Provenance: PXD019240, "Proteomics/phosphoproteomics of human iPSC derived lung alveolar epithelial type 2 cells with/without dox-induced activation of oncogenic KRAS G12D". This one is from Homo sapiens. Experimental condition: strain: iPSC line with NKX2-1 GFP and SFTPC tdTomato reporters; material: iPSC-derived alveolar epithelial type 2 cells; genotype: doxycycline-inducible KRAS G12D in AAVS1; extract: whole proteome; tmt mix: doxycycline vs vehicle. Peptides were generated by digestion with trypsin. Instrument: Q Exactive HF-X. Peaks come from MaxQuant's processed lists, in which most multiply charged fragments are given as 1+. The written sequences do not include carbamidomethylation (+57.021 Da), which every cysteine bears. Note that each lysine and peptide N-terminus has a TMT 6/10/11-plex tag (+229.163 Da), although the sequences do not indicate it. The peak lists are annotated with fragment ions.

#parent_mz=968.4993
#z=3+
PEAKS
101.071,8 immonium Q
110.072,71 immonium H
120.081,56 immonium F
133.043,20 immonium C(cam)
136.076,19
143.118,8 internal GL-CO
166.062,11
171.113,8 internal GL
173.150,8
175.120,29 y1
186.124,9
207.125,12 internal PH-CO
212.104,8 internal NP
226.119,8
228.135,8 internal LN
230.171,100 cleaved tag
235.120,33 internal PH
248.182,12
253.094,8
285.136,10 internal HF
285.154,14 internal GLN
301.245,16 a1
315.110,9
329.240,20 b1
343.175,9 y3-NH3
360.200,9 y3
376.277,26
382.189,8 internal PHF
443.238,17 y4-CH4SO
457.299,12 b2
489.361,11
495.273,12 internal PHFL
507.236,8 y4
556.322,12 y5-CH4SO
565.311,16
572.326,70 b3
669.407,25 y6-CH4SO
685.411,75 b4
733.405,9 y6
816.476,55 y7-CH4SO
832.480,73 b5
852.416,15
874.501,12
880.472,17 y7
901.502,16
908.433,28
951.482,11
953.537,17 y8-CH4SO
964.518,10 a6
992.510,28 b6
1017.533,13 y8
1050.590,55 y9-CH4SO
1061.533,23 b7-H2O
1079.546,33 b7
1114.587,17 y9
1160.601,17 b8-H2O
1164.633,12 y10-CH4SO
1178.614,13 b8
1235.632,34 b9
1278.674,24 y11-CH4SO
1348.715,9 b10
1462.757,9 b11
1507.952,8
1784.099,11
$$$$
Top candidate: VQDLFCSVGLNVNNPHFLIM(+15.99)QGR (very strong, 99%)
Formula: C125[13C]4H204N35[15N]O36S2
Theoretical neutral mass: 2902.4785 Da
Explained intensity: 83%
Backbone bonds with an ion: 18 of 22
From protein: Structural maintenance of chromosomes protein 2 (SMC2, O95347)